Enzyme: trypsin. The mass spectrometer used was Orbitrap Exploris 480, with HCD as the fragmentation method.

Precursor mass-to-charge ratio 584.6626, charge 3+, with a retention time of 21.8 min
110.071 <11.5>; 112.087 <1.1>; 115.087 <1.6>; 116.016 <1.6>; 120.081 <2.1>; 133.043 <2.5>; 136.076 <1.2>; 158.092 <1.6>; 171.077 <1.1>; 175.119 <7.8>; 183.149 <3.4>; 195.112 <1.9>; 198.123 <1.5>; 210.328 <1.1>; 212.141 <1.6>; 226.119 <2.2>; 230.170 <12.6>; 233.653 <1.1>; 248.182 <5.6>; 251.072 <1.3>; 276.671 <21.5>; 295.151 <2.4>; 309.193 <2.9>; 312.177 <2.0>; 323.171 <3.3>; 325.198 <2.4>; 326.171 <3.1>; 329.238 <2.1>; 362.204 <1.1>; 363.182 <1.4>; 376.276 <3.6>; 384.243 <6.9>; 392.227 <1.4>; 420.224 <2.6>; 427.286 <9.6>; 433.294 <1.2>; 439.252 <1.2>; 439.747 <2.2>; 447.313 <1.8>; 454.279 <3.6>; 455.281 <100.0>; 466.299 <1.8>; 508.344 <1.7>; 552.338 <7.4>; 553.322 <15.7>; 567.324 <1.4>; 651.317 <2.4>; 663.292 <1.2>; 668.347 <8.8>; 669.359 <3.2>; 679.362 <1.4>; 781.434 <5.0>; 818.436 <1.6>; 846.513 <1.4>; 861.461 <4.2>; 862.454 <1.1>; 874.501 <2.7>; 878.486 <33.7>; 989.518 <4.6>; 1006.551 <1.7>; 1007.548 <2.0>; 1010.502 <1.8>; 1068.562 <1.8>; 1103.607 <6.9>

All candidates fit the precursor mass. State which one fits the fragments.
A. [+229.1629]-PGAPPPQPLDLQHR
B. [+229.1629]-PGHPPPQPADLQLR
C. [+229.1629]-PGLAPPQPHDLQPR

Answer: A

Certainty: very high, 99%
Matched peaks: 455.281: b3+, 878.486: y7+, 553.322: y4+, 230.170: intact tag, 110.071: immonium H, 427.286: a3+, 668.347: y5+, 175.119: y1+, 552.338: b4+, 384.243: b2+, 1103.607: y9+, 781.434: y6+, 989.518: y8-NH3+, 861.461: y7-NH3+, 323.171: internal PPQ, 326.171: internal PLD, 874.501: b7+, 420.224: internal PPPQ, 295.151: y2-NH3+, 651.317: y5-NH3+, 439.747: y7++, 226.119: internal PQ, 312.177: y2+, 1007.548: y8+ isotope, 195.112: internal PP, 1006.551: y8+, 158.092: y1-NH3+, 198.123: internal PQ-CO, 112.087: immonium R-NH3